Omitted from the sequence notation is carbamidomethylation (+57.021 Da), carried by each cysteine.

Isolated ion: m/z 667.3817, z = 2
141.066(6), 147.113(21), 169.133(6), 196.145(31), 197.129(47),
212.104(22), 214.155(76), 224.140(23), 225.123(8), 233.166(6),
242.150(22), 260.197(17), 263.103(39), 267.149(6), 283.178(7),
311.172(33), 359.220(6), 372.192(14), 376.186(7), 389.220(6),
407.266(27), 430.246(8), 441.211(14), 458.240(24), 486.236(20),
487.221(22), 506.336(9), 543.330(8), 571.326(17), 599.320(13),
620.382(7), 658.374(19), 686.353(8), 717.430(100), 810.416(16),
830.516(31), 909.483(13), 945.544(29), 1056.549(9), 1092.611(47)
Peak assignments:
y1 +K 147.113
y2 +L 260.197
y3 +F 407.266
y4 +V 506.336
y5 +N 620.382
y6 +P 717.430
y6(2+) 359.220
y7 +L 830.516
y8 +D 945.544
y9 +F 1092.611
b2 +QL 242.150
b3 +F 389.220
b2-18 224.140
b2-17 225.123
b3-17 372.192
b4-18 486.236
b4-17 487.221
b5-18 599.320
b7-18 810.416
b8-18 909.483
b9-18 1056.549
a2 214.155
prec-18(2+) 658.374
internal PN 212.104
internal FD 263.103
internal PNV 311.172
internal LFD 376.186
internal PNVF 458.240
internal PNVFL 571.326
Peptide call: QLFDLPNVFLK
Probability: 0.99
PTMs: none
Calculated monoisotopic mass: 1332.7442 Da
Share of listed intensity explained: 83%
Protein's organism: Bombyx mori
Neutral mass: 1332.749 Da

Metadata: The sample was taken from Bombyx mori. Recorded for this sample: material: whole animal; time: pupa, day 3 post-pupation; stage: pupa. The peptides come from proteins digested with trypsin. The fragmentation method was HCD, and the measurements were made on Orbitrap Exploris 480.